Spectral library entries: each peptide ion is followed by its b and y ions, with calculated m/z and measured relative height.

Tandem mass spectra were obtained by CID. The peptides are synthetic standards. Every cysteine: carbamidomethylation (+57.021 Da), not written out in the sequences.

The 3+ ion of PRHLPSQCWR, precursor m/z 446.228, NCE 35
175.119	4	y1
252.656	6	b4++
254.161	4	b2
301.182	8	b5++
325.147	2	y4++
344.698	6	b6++
361.198	8	y2
368.663	4	y5++
391.220	22	b3
408.727	12	b7++
417.190	100	y6++
473.732	6	y7++
488.743	4	b8++
504.304	43	b4
521.229	14	y3
542.261	2	y8++
581.782	4	b9++
620.312	4	y9++
649.287	12	y4
736.320	10	y5
833.372	14	y6

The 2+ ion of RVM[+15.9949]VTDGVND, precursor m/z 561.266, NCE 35
248.088	33	y2
256.177	2	b2
302.168	5	b5++
347.156	4	y3
388.192	7	b7++
403.212	9	b3
404.178	23	y4
437.726	52	b8++
494.748	52	b9++
502.281	28	b4
519.205	10	y5
603.328	29	b5
620.252	10	y6
718.355	16	b6
719.321	13	y7
775.377	27	b7
866.356	2	y8
874.445	100	b8
988.488	2	b9

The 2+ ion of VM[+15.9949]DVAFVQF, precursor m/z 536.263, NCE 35
166.086	21	y1
247.111	3	b2
294.145	35	y2
362.138	6	b3
393.213	52	y3
461.206	12	b4
611.319	15	y5
679.312	100	b6
778.380	64	b7
906.439	63	b8

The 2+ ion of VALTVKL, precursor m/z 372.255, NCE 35
132.102	10	y1
171.113	39	b2
260.197	4	y2
284.197	12	b3
287.202	11	y5++
306.708	8	b6++
359.265	9	y3
385.245	4	b4
460.313	28	y4
484.313	10	b5
573.397	100	y5
612.408	14	b6
644.434	12	y6

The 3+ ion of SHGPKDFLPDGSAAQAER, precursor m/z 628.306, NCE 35
225.098	4	b2
282.120	1	b3
304.162	2	y2
366.685	1	y7++
375.199	5	y3
441.727	21	b8++
490.253	10	b9++
501.236	100	y10++
503.257	9	y4
507.267	3	b5
547.767	10	b10++
557.778	3	y11++
574.294	21	y5
576.278	7	b11++
619.794	24	b12++
645.331	9	y6
655.312	14	b13++
690.831	10	b14++
732.363	4	y7
754.860	6	b15++
769.363	3	b7
789.385	13	y8
790.379	8	b16++
801.400	4	y15++
829.910	25	y16++
854.900	2	b17++
882.447	49	b8
904.412	6	y9
979.500	6	b9
1001.465	17	y10

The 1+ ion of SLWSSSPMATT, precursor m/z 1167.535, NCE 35
387.203	2	b3
474.235	4	b4
520.244	100	y5
561.267	5	b5
607.276	20	y6
648.299	12	b6
694.308	7	y7
745.352	6	b7
781.340	13	y8
876.392	12	b8
947.429	59	b9
967.419	40	y9
1048.477	84	b10

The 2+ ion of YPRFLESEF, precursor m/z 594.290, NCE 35
261.123	2	b2
295.129	4	y2
382.161	7	y3
403.713	3	b6++
417.224	5	b3
447.229	9	b7++
464.232	4	y7++
511.751	100	b8++
512.759	26	y8++
564.293	7	b4
624.288	1	y5
677.377	20	b5
771.356	2	y6
806.420	36	b6
893.452	19	b7
927.457	4	y7
1022.494	44	b8
1024.510	4	y8

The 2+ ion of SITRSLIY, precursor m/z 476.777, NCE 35
182.081	44	y1
201.123	7	b2
295.165	15	y2
302.171	1	b3
329.698	2	b6++
386.240	13	b7++
458.272	6	b4
495.281	1	y4
651.382	1	y5
658.388	25	b6
752.430	25	y6
771.472	100	b7

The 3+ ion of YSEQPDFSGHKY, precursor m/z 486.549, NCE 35
182.081	2	y1
224.121	3	y3++
251.103	18	b2
296.148	2	y5++
310.176	4	y2
369.682	25	y6++
380.145	3	b3
427.196	2	y7++
447.235	2	y3
475.722	51	y8++
504.257	5	y4
508.204	9	b4
539.751	10	y9++
574.736	3	b10++
591.289	7	y5
604.273	100	y10++
638.783	20	b11++
647.789	80	y11++
720.284	8	b6
738.357	6	y6
867.352	1	b7
950.437	11	y8

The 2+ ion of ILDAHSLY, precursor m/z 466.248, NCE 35
182.081	22	y1
227.175	28	b2
295.165	2	y2
342.202	4	b3
353.164	4	y6++
375.711	4	b7++
382.197	1	y3
409.706	4	y7++
413.239	1	b4
519.256	2	y4
550.298	3	b5
590.293	6	y5
637.330	5	b6
705.320	100	y6
750.414	43	b7
818.404	14	y7

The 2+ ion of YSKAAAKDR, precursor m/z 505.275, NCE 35
175.119	24	y1
251.103	4	b2
261.140	1	b5++
290.146	6	y2
296.658	1	b6++
316.180	6	y6++
379.198	13	b3
380.227	96	y7++
418.241	12	y3
423.743	57	y8++
450.235	22	b4
489.278	35	y4
521.272	10	b5
560.315	75	y5
592.309	7	b6
631.352	100	y6
720.404	4	b7
759.447	16	y7
835.431	23	b8
846.479	3	y8

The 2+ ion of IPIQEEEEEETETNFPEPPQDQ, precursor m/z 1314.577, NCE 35
487.215	4	y4
584.267	100	y5
810.363	76	y7
839.415	2	b7
957.431	56	y8
968.457	4	b8
1071.474	16	y9
1097.500	6	b9
1172.522	46	y10
1226.542	14	b10
1301.564	2	y11
1402.612	13	y12
1456.633	40	b12
1531.655	4	y13
1557.680	6	b13
1660.697	3	y14
1671.723	36	b14
1789.740	2	y15
1818.792	68	b15

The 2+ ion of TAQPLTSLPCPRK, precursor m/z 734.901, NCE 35
301.151	5	b3
303.214	1	y2
385.721	2	y6++
398.203	2	b4
400.267	7	y3
479.761	4	y8++
511.287	5	b5
536.303	3	y9++
560.297	7	y4
584.829	100	y10++
612.335	10	b6
648.858	12	y11++
657.350	73	y5
661.848	4	b12++
684.377	8	y12++
699.367	10	b7
770.434	14	y6
812.451	10	b8
857.466	24	y7
958.514	23	y8
1069.535	2	b10
1071.598	6	y9
1168.651	54	y10
1322.688	3	b12